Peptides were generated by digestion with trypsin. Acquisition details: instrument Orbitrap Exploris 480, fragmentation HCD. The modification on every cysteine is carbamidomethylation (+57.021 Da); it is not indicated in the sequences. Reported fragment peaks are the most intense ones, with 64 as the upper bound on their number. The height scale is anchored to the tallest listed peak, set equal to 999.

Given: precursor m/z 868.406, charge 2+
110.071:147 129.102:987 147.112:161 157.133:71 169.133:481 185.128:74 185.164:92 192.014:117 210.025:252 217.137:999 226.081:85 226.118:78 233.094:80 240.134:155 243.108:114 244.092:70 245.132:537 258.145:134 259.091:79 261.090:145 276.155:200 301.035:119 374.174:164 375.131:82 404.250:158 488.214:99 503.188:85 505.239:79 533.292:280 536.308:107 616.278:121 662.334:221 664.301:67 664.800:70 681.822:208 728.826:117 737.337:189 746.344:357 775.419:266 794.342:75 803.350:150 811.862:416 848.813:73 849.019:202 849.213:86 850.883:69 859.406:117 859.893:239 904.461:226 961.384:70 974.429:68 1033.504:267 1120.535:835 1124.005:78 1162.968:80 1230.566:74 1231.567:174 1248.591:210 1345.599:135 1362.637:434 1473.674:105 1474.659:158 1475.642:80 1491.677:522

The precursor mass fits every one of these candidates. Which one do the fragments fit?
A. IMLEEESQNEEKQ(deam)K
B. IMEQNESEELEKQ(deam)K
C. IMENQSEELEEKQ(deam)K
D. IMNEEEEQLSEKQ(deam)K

The answer is C. Matched b and y fragment ions: 9 for A, 16 for B, 20 for C and 10 for D.

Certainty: confident, 99%
Assignments: 147.112 y1, 276.155 y2, 404.250 y3, 533.292 y4, 662.334 y5, 775.419 y6, 904.461 y7, 1033.504 y8, 1120.535 y9, 1248.591 y10, 1362.637 y11, 681.822 y11^2, 1491.677 y12, 746.344 y12^2, 811.862 y13^2, 245.132 b2, 374.174 b3, 488.214 b4, 616.278 b5, 961.384 b8, 129.102 y1-H2O, 258.145 y2-H2O, 1231.567 y10-NH3, 1345.599 y11-NH3, 1473.674 y12-H2O, 1474.659 y12-NH3, 737.337 y12-H2O^2, 803.350 y13-NH3^2, 217.137 a2, 859.406 prec-H2O^2, 859.893 prec-NH3^2, 226.081 internal EN-H2O, 233.094 internal ME-CO, 243.108 internal NQ, 244.092 internal EN, 259.091 internal EE, 261.090 internal ME, 375.131 internal MEN, 503.188 internal MENQ